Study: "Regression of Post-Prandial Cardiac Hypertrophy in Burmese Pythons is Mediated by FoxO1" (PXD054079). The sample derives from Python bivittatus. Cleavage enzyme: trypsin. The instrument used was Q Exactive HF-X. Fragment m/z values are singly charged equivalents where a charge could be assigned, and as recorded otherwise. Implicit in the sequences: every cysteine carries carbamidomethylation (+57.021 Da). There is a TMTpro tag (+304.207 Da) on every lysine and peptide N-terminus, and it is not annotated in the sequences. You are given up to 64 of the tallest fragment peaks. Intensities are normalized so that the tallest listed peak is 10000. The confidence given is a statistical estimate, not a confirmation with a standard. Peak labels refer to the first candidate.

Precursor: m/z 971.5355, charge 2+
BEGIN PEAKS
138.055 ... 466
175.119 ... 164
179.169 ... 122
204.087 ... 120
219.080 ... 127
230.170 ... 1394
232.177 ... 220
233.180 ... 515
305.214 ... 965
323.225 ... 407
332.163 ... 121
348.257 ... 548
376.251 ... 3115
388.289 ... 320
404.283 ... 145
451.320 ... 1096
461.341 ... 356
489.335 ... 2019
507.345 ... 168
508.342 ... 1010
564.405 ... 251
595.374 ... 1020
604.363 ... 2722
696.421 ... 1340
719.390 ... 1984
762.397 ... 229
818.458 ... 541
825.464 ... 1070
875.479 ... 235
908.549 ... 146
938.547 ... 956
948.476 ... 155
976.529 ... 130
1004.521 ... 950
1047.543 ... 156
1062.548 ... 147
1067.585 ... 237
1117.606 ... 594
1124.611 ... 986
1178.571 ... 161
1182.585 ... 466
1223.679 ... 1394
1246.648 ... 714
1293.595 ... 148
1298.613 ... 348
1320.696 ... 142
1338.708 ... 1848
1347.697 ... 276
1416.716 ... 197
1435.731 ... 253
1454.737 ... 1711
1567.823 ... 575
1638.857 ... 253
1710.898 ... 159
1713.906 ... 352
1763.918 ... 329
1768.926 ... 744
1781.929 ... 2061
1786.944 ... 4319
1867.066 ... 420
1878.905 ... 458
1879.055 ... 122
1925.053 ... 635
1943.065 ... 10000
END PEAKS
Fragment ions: cleaved tag = 305.214, a1 = 348.257, b1 = 376.251, y1 = 451.320, a2 = 461.341, b2 = 489.335, y2 = 508.342, y3 = 595.374, b3 = 604.363, y4 = 696.421, b4 = 719.390, b5 = 818.458, y5 = 825.464, b6 = 875.479, y6 = 938.547, a7 = 976.529, b7 = 1004.521, y7 = 1067.585, b8 = 1117.606, y8 = 1124.611, y9 = 1223.679, b9 = 1246.648, y10-H2O = 1320.696, y10 = 1338.708, b10 = 1347.697, b11-H2O = 1416.716, y11-H2O = 1435.731
Proposed peptides:
1. AIN[Deamidated]DVGEIETSGK [99%]
Modified residues: deamidation on N3
Formula: C71[13C]14H142N16[15N]4O30
Theoretical neutral mass: 1941.0552 Da
Mass error: +0.7 ppm
Matched intensity: 48%
Cleavages seen: 12 of 12
Species: Python bivittatus
Precursor neutral mass: 1941.056 Da
Residues whose order the peaks leave open: none